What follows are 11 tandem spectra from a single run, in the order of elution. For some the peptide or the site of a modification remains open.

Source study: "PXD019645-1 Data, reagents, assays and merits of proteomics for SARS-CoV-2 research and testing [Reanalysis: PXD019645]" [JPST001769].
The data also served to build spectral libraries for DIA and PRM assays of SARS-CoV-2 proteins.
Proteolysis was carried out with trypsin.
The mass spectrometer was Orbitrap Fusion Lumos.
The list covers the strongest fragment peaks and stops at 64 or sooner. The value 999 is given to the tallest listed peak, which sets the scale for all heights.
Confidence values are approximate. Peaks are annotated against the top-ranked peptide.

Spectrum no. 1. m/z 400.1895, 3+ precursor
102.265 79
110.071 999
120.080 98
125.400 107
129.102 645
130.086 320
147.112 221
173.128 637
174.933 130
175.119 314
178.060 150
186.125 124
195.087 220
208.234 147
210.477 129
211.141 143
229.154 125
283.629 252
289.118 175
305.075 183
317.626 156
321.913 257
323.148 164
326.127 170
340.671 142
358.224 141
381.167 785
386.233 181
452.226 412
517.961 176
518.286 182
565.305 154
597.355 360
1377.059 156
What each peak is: 175.119 [y1 +R]; 452.226 [y3 +NY]; 565.305 [y4 +L]; 195.087 [b2 +GH]; 326.127 [b3 +M]; 289.118 [b5++ +HN]; 317.626 [b6++ +G]; 110.071 [immonium H]
Proposed peptides: {"GHMHNGLNYR": "90%"}
Residues the ladder does not order: G1-H2, H4-N5, N8-Y9

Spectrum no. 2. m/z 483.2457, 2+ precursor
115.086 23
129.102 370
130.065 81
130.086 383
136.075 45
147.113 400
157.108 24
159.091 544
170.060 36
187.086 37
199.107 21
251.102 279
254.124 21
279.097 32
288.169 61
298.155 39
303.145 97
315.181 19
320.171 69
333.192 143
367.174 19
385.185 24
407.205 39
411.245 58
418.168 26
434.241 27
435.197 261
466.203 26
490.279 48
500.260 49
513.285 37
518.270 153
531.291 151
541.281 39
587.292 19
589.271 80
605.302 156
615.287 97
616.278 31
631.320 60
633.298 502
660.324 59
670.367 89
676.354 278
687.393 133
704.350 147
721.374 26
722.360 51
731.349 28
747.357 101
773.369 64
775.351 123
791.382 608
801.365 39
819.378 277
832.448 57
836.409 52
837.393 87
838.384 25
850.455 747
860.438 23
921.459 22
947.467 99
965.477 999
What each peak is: 147.113 [y1 +K]; 333.192 [y2 +W]; 434.241 [y3 +T]; 531.291 [y4 +P]; 687.393 [y5 +R]; 850.455 [y6 +Y]; 279.097 [b2 +DY]; 435.197 [b3 +R]; 633.298 [b5 +PT]; 819.378 [b6 +W]; 129.102 [y1-H2O]; 130.086 [y1-NH3]; 315.181 [y2-H2O]; 513.285 [y4-H2O]; 670.367 [y5-NH3]; 832.448 [y6-H2O]; 418.168 [b3-NH3]; 615.287 [b5-H2O]; 616.278 [b5-NH3]; 801.365 [b6-H2O]; 251.102 [a2]; 407.205 [a3]; 605.302 [a5]; 791.382 [a6]; 965.477 [parent]; 199.107 [internal-PT]; 320.171 [internal-YR]; 367.174 [internal-PTW-H2O]; 385.185 [internal-PTW]; 518.270 [internal-YRPT]; 136.075 [immonium Y]; 159.091 [immonium W]
Proposed peptides: {"DYRPTWK": "99%"}
Residues the ladder does not order: none

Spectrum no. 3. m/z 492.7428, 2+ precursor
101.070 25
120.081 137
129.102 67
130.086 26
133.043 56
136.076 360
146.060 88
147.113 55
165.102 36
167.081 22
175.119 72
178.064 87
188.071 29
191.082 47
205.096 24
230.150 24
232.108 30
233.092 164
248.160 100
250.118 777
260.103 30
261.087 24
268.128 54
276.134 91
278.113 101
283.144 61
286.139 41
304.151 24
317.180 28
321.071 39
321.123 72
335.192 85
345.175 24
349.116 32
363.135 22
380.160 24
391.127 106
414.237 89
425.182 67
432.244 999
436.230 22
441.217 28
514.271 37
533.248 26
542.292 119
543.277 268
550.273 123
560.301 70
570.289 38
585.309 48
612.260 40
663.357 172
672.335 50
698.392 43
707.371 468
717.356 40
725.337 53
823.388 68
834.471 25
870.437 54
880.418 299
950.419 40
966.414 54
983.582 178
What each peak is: 147.113 [y1 +K]; 248.160 [y2 +T]; 335.192 [y3 +S]; 432.244 [y4 +P]; 560.301 [y5 +Q]; 707.371 [y6 +F]; 870.437 [y7 +Y]; 278.113 [b2 +NY]; 425.182 [b3 +F]; 129.102 [y1-H2O]; 130.086 [y1-NH3]; 230.150 [y2-H2O]; 317.180 [y3-H2O]; 414.237 [y4-H2O]; 542.292 [y5-H2O]; 543.277 [y5-NH3]; 260.103 [b2-H2O]; 261.087 [b2-NH3]; 250.118 [a2]; 268.128 [internal-PST-H2O]; 276.134 [internal-FQ]; 286.139 [internal-PST]; 101.070 [immonium Q]; 120.081 [immonium F]; 136.076 [immonium Y]
Proposed peptides: {"NYFQPSTK": "99%"}
Residues the ladder does not order: none

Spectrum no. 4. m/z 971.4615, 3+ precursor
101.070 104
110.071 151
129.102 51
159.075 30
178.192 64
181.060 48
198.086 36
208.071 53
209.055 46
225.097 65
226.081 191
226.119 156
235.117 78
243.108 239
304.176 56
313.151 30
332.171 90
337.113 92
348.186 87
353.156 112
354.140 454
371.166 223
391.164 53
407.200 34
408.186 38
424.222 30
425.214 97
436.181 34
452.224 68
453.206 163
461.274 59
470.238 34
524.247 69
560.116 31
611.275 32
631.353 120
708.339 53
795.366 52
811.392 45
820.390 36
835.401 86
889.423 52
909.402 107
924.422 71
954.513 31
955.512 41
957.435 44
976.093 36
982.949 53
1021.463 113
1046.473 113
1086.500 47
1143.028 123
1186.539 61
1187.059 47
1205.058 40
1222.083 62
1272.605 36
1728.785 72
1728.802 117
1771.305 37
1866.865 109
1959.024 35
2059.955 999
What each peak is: 348.186 [y3 +SNK]; 461.274 [y4 +I]; 708.339 [y6 +SC(cam)]; 795.366 [y7 +S]; 909.402 [y8 +N]; 1046.473 [y9 +H]; 1728.802 [y16]; 2059.955 [y19 +PPH]; 1143.028 [y21++ +PQ]; 1186.539 [y22++ +S]; 1222.083 [y23++ +A]; 243.108 [b2 +QN]; 371.166 [b3 +Q]; 470.238 [b4 +V]; 129.102 [y1-H2O]; 924.422 [y17-H2O++]; 1021.463 [y19-H2O++]; 225.097 [b2-H2O]; 226.081 [b2-NH3]; 353.156 [b3-H2O]; 354.140 [b3-NH3]; 452.224 [b4-H2O]; 453.206 [b4-NH3]; 524.247 [b5-NH3]; 611.275 [b6-NH3]; 835.401 [b8-H2O]; 889.423 [b17-H2O++]; 101.070 [a1]; 159.075 [internal-AS]; 226.119 [internal-PQ]; 235.117 [internal-PH]; 313.151 [internal-SPQ]; 332.171 [internal-PPH]; 110.071 [immonium H]
Proposed peptides: {"QNQVASPQPPHPGEITNAHNSSC(cam)ISNK": "99%"}
Residues the ladder does not order: Q1-N2, P7-Q8, P9-H11, P12-A18, S22-C23, S25-K27

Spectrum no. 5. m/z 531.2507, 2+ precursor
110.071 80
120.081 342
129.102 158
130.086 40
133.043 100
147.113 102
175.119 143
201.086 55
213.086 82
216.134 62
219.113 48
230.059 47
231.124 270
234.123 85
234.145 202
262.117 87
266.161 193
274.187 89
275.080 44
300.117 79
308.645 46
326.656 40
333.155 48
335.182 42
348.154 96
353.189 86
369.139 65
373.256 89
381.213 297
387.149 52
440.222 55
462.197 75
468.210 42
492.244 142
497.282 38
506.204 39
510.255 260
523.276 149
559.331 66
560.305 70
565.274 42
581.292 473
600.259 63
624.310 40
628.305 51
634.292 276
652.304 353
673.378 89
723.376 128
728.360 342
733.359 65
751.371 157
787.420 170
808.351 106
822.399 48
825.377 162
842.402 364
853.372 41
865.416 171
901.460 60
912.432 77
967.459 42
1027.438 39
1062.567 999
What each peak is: 175.119 [y1 +R]; 274.187 [y2 +V]; 373.256 [y3 +V]; 559.331 [y4 +W]; 673.378 [y5 +N]; 787.420 [y6 +N]; 901.460 [y7 +N]; 275.080 [b2 +C(cam)N]; 133.043 [a1]
Proposed peptides: {"C(cam)NNNWVVR": "90%"}
Residues the ladder does not order: none

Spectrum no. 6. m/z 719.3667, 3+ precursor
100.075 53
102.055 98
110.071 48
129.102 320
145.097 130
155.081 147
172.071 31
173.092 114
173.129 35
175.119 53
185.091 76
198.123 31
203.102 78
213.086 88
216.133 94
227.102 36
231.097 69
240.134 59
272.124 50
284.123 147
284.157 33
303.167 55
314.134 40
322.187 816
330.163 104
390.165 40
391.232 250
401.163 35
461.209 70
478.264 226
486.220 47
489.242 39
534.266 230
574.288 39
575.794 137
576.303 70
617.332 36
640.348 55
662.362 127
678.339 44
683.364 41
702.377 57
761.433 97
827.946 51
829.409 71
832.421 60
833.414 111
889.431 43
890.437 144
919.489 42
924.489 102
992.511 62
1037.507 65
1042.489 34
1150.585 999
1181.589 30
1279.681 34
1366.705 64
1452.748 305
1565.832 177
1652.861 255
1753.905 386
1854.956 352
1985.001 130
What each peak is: 175.119 [y1 +R]; 322.187 [y2 +F]; 534.266 [y4 +PD]; 662.362 [y5 +K]; 761.433 [y6 +V]; 924.489 [y7 +Y]; 1150.585 [y9 +PE]; 575.794 [y9++]; 683.364 [y11++ +SK]; 1452.748 [y12 +S]; 1565.832 [y13 +L]; 1652.861 [y14 +S]; 1753.905 [y15 +T]; 1854.956 [y16 +T]; 992.511 [y17++ +E]; 173.092 [b2 +AT]; 155.081 [b2-H2O]; 284.123 [b3-H2O]; 486.220 [b5-H2O]; 145.097 [a2]; 185.091 [internal-PD-CO]; 198.123 [internal-SK-H2O]; 203.102 [internal-TT]; 213.086 [internal-PD]; 216.133 [internal-SK]; 227.102 [internal-PE]; 231.097 [internal-TE]; 303.167 [internal-SSK]; 390.165 [internal-PEY]; 391.232 [internal-YVK]; 617.332 [internal-PEYVK]; 102.055 [immonium E]
Proposed peptides: {"ATETTSLSSKPEYVKPDFR": "99%"}
Residues the ladder does not order: A1-T2, S9-K10, P11-E12, P16-D17

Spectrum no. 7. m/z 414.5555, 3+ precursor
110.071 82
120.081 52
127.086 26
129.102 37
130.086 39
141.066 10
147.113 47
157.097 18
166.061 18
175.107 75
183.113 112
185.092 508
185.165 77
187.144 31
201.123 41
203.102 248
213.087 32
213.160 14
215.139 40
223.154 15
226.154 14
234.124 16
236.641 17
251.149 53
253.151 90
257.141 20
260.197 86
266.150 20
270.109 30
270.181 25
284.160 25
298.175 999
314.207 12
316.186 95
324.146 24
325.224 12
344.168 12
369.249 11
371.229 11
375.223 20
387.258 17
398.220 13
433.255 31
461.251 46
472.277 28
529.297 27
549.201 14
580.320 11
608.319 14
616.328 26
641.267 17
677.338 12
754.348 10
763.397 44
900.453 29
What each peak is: 147.113 [y1 +K]; 260.197 [y2 +L]; 375.223 [y3 +D]; 472.277 [y4 +P]; 236.641 [y4++]; 529.297 [y5 +G]; 616.328 [y6 +S]; 763.397 [y7 +F]; 900.453 [y8 +H]; 129.102 [y1-H2O]; 130.086 [y1-NH3]; 461.251 [b4-H2O]; 608.319 [b5-H2O]; 201.123 [a2]; 314.207 [a3]; 110.071 [immonium H]; 120.081 [immonium F]
Proposed peptides: {"EVLHFSGPDLK": "99%"}
Residues the ladder does not order: E1-L3

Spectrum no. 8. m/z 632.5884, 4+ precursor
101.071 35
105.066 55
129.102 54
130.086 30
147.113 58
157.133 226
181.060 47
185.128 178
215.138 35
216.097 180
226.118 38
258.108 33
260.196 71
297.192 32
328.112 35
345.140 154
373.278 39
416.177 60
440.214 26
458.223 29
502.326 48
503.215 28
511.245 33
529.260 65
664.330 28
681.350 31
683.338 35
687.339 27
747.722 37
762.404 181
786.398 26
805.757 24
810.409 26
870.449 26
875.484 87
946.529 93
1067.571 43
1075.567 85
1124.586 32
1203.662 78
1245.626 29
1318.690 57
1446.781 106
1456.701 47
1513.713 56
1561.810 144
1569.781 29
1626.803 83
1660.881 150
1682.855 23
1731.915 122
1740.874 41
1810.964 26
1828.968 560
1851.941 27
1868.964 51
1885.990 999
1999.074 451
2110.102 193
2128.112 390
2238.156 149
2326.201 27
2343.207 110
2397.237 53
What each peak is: 147.113 [y1 +K]; 260.196 [y2 +L]; 373.278 [y3 +I]; 502.326 [y4 +E]; 762.404 [y6 +ME]; 875.484 [y7 +L]; 946.529 [y8 +A]; 1075.567 [y9 +E]; 1203.662 [y10 +K]; 1318.690 [y11 +D]; 1446.781 [y12 +K]; 1561.810 [y13 +D]; 1660.881 [y14 +V]; 1731.915 [y15 +A]; 1828.968 [y16 +P]; 1885.990 [y17 +G]; 1999.074 [y18 +L]; 2128.112 [y19 +E]; 2343.207 [y21 +SQ]; 185.128 [b2 +IA]; 529.260 [b5 +SQE]; 129.102 [y1-H2O]; 130.086 [y1-NH3]; 1810.964 [y16-H2O]; 1868.964 [y17-NH3]; 2110.102 [y19-H2O]; 2238.156 [y20-H2O]; 511.245 [b5-H2O]; 681.350 [b7-H2O]; 157.133 [a2]; 216.097 [internal-SQ]; 226.118 [internal-GPA]; 258.108 [internal-QE]; 345.140 [internal-SQE]; 416.177 [internal-ASQE]; 458.223 [internal-SQEL]; 503.215 [internal-LMEE]; 101.071 [immonium Q]
Proposed peptides: {"IASQELGPAVDKDKEALMEEILK": "99%"}
Residues the ladder does not order: I1-A2, S3-Q4, M18-E19

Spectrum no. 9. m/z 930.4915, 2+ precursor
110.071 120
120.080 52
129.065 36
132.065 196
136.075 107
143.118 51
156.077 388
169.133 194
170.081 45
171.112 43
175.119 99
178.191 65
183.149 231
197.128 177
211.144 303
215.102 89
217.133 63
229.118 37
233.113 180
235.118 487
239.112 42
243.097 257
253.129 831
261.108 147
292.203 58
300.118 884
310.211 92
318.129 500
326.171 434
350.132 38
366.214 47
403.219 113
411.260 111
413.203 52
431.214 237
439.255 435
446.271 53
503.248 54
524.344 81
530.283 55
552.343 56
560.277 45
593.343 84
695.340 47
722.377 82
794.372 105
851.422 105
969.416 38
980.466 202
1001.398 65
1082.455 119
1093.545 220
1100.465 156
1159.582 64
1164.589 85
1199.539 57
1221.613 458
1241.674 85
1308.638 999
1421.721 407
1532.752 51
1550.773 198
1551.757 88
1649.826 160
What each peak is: 175.119 [y1 +R]; 446.271 [y4 +TVA]; 593.343 [y5 +F]; 722.377 [y6 +E]; 851.422 [y7 +E]; 980.466 [y8 +E]; 1093.545 [y9 +I]; 1164.589 [y10 +A]; 1221.613 [y11 +G]; 1308.638 [y12 +S]; 1421.721 [y13 +I]; 1550.773 [y14 +E]; 1649.826 [y15 +V]; 211.144 [b2 +LP]; 310.211 [b3 +V]; 439.255 [b4 +E]; 552.343 [b5 +I]; 1532.752 [y14-H2O]; 292.203 [b3-H2O]; 183.149 [a2]; 411.260 [a4]; 524.344 [a5]; 326.171 [internal-PVE]; 120.080 [immonium F]
Proposed peptides: {"LPVEISGAIEEEFTVAR": "99%"}
Residues the ladder does not order: L1-P2, T14-A16

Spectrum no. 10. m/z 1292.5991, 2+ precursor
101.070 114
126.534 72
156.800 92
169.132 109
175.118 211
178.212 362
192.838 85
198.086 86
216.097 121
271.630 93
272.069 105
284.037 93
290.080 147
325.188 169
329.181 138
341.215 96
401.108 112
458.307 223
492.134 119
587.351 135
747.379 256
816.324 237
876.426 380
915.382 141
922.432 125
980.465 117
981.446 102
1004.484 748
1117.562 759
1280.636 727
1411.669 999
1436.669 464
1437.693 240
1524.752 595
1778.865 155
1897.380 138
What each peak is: -
Proposed peptides: unassigned

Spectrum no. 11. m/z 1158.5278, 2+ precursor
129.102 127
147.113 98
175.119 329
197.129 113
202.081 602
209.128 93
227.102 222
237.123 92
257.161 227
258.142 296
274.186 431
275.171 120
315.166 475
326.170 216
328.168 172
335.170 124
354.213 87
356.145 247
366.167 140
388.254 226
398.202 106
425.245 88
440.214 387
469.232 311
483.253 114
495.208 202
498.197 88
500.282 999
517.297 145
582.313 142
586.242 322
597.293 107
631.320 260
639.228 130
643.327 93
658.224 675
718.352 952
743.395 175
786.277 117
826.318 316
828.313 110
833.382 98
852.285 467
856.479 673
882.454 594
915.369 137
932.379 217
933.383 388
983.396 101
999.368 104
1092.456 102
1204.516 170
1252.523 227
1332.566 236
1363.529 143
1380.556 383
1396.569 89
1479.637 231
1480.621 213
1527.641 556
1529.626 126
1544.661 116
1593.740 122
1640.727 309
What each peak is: 175.119 [y1 +R]; 274.186 [y2 +V]; 500.282 [y4 +PE]; 631.320 [y5 +M]; 718.352 [y6 +S]; 833.382 [y7 +D]; 1252.523 [y10 +C(cam)MQ]; 1380.556 [y11 +Q]; 1527.641 [y12 +F]; 1640.727 [y13 +L]; 202.081 [b2 +SN]; 315.166 [b3 +I]; 257.161 [y2-NH3]; 483.253 [y4-NH3]; 1363.529 [y11-NH3]; 398.202 [b4-CH4SO]; 326.170 [internal-PEV]
Proposed peptides: {"SNIM(ox)TLLFQC(cam)MQDSMPEVR": "99%"}
Residues the ladder does not order: S1-N2, M4-L6, C10-Q12, P16-E17